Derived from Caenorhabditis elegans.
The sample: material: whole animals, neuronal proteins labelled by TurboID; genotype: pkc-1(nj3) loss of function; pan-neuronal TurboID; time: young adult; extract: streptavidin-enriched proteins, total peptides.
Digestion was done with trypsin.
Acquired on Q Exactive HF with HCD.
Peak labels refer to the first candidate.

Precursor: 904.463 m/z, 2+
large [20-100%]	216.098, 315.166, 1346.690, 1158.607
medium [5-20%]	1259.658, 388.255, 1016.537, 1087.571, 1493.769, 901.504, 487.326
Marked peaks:
388.255	y3 +QIK
487.326	y4 +V
901.504	y8
1016.537	y9 +D
1087.571	y10 +A
1158.607	y11 +A
1259.658	y12 +T
1346.690	y13 +S
1493.769	y14 +F
216.098	b2 +SQ
315.166	b3 +V
Peptide call: SQVFSTAADGQTQVQIK
Posterior probability: 0.99
Modifications: none; Monoisotopic mass: 1806.9112 Da; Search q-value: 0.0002; From protein: Heat shock protein hsp-6 (hsp-6, P11141); Taxon: Caenorhabditis elegans; Observed mass: 1806.911 Da; Residues whose order the peaks leave open: S1-Q2, G10-Q13, Q15-K17